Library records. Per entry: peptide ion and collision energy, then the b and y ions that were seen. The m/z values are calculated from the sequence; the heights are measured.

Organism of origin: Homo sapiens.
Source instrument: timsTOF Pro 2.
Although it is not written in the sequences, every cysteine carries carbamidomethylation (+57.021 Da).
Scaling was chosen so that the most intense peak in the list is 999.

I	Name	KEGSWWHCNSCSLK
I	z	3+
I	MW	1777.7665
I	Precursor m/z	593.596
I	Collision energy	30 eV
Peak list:
258.145 | 514 "b2"
260.197 | 255 "y2"
315.166 | 588 "b3"
402.198 | 573 "b4"
456.212 | 803 "b7++"
503.216 | 793 "y8++"
507.260 | 593 "y4"
536.227 | 578 "b8++"
588.278 | 294 "b5"
593.248 | 122 "b9++"
594.292 | 387 "y5"
596.255 | 152 "y9++"
636.764 | 558 "b10++"
689.295 | 783 "y10++"
708.334 | 304 "y6"
732.811 | 627 "y11++"
760.296 | 269 "b12++"
761.322 | 446 "y12++"
774.357 | 328 "b6"
816.838 | 661 "b13++"
825.843 | 999 "y13++"
868.365 | 441 "y7"
911.416 | 372 "b7"
1005.424 | 730 "y8"
1191.503 | 323 "y9"
$$$$

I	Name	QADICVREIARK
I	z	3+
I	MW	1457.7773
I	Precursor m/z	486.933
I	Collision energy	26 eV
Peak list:
303.214 | 182 "y2"
386.743 | 294 "y6++"
436.277 | 176 "y7++"
487.335 | 221 "y4"
516.293 | 757 "y8++"
572.835 | 781 "y9++"
616.378 | 215 "y5"
630.348 | 999 "y10++"
665.867 | 306 "y11++"
687.313 | 182 "b6"
$$$$

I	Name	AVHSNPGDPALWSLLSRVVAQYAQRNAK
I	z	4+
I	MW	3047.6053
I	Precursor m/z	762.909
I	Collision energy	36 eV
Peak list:
438.204 | 760 "b9++"
473.723 | 443 "b10++"
489.759 | 556 "y8++"
509.247 | 584 "b5"
525.278 | 647 "y9++"
702.397 | 640 "y12++"
745.913 | 612 "y13++"
778.348 | 211 "b8"
802.455 | 591 "y14++"
850.453 | 331 "y7"
901.471 | 520 "b17++"
902.513 | 570 "y16++"
946.438 | 612 "b10"
995.553 | 999 "y17++"
1052.095 | 816 "y18++"
1059.522 | 647 "b11"
1136.140 | 612 "y20++"
$$$$